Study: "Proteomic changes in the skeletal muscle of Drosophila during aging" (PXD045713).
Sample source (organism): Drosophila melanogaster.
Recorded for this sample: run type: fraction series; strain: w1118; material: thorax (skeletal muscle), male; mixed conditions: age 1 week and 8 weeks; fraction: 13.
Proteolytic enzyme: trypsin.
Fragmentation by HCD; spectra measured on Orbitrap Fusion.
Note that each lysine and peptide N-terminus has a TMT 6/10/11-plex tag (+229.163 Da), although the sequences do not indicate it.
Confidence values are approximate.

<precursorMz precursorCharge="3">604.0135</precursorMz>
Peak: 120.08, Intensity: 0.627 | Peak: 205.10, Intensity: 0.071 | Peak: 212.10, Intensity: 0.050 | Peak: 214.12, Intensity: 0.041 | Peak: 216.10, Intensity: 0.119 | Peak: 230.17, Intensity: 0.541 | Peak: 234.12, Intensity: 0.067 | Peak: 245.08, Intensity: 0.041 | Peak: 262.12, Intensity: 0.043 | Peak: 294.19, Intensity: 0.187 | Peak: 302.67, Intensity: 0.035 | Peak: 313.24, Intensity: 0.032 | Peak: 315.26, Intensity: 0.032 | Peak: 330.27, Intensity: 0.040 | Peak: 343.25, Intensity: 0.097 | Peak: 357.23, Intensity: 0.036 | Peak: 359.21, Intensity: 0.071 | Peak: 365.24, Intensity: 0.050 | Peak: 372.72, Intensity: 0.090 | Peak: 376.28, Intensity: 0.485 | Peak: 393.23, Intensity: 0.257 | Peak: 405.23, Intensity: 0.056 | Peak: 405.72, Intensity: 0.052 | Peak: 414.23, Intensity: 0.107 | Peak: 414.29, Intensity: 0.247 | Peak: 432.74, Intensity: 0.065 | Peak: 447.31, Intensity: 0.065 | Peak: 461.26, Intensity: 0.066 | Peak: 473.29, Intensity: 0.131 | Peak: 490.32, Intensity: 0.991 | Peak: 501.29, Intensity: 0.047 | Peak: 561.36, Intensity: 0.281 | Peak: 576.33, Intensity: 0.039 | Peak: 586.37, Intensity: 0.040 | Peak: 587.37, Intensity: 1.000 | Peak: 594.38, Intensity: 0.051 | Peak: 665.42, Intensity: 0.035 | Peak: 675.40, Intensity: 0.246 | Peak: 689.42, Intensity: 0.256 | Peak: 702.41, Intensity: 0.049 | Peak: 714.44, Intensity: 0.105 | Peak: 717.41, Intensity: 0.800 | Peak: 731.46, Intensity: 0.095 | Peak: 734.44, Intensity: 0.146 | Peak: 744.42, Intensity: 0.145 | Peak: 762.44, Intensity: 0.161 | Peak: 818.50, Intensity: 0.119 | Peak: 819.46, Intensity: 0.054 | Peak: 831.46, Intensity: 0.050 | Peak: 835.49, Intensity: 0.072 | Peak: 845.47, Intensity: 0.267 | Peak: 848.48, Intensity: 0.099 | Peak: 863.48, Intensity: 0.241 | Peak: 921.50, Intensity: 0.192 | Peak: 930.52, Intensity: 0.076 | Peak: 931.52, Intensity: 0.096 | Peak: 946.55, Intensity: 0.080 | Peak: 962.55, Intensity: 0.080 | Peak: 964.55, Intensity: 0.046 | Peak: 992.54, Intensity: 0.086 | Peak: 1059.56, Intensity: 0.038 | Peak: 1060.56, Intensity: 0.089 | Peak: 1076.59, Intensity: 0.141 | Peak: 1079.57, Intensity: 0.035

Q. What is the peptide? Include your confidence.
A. {"LAFNSTVNFPNK": "secure"}

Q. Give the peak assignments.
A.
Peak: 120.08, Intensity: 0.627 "imm. F" | Peak: 205.10, Intensity: 0.071 "?" | Peak: 212.10, Intensity: 0.050 "PN internal" | Peak: 214.12, Intensity: 0.041 "VN internal" | Peak: 216.10, Intensity: 0.119 "?" | Peak: 230.17, Intensity: 0.541 "intact tag" | Peak: 234.12, Intensity: 0.067 "FN-CO internal" | Peak: 245.08, Intensity: 0.041 "?" | Peak: 262.12, Intensity: 0.043 "FN internal" | Peak: 294.19, Intensity: 0.187 "y3++" | Peak: 302.67, Intensity: 0.035 "?" | Peak: 313.24, Intensity: 0.032 "?" | Peak: 315.26, Intensity: 0.032 "a1+" | Peak: 330.27, Intensity: 0.040 "?" | Peak: 343.25, Intensity: 0.097 "b1+" | Peak: 357.23, Intensity: 0.036 "?" | Peak: 359.21, Intensity: 0.071 "y4-NH3++" | Peak: 365.24, Intensity: 0.050 "?" | Peak: 372.72, Intensity: 0.090 "?" | Peak: 376.28, Intensity: 0.485 "y1+" | Peak: 393.23, Intensity: 0.257 "?" | Peak: 405.23, Intensity: 0.056 "?" | Peak: 405.72, Intensity: 0.052 "?" | Peak: 414.23, Intensity: 0.107 "?" | Peak: 414.29, Intensity: 0.247 "b2+" | Peak: 432.74, Intensity: 0.065 "?" | Peak: 447.31, Intensity: 0.065 "?" | Peak: 461.26, Intensity: 0.066 "?" | Peak: 473.29, Intensity: 0.131 "y2-NH3+" | Peak: 490.32, Intensity: 0.991 "y2+" | Peak: 501.29, Intensity: 0.047 "?" | Peak: 561.36, Intensity: 0.281 "b3+" | Peak: 576.33, Intensity: 0.039 "?" | Peak: 586.37, Intensity: 0.040 "?" | Peak: 587.37, Intensity: 1.000 "y3+" | Peak: 594.38, Intensity: 0.051 "?" | Peak: 665.42, Intensity: 0.035 "?" | Peak: 675.40, Intensity: 0.246 "b4+" | Peak: 689.42, Intensity: 0.256 "?" | Peak: 702.41, Intensity: 0.049 "?" | Peak: 714.44, Intensity: 0.105 "?" | Peak: 717.41, Intensity: 0.800 "y4-NH3+" | Peak: 731.46, Intensity: 0.095 "?" | Peak: 734.44, Intensity: 0.146 "y4+" | Peak: 744.42, Intensity: 0.145 "b5-H2O+" | Peak: 762.44, Intensity: 0.161 "b5+" | Peak: 818.50, Intensity: 0.119 "?" | Peak: 819.46, Intensity: 0.054 "?" | Peak: 831.46, Intensity: 0.050 "y5-NH3+" | Peak: 835.49, Intensity: 0.072 "a6+" | Peak: 845.47, Intensity: 0.267 "b6-H2O+" | Peak: 848.48, Intensity: 0.099 "y5+" | Peak: 863.48, Intensity: 0.241 "b6+" | Peak: 921.50, Intensity: 0.192 "?" | Peak: 930.52, Intensity: 0.076 "y6-NH3+" | Peak: 931.52, Intensity: 0.096 "?" | Peak: 946.55, Intensity: 0.080 "?" | Peak: 962.55, Intensity: 0.080 "b7+" | Peak: 964.55, Intensity: 0.046 "?" | Peak: 992.54, Intensity: 0.086 "?" | Peak: 1059.56, Intensity: 0.038 "b8-NH3+" | Peak: 1060.56, Intensity: 0.089 "?" | Peak: 1076.59, Intensity: 0.141 "b8+" | Peak: 1079.57, Intensity: 0.035 "?"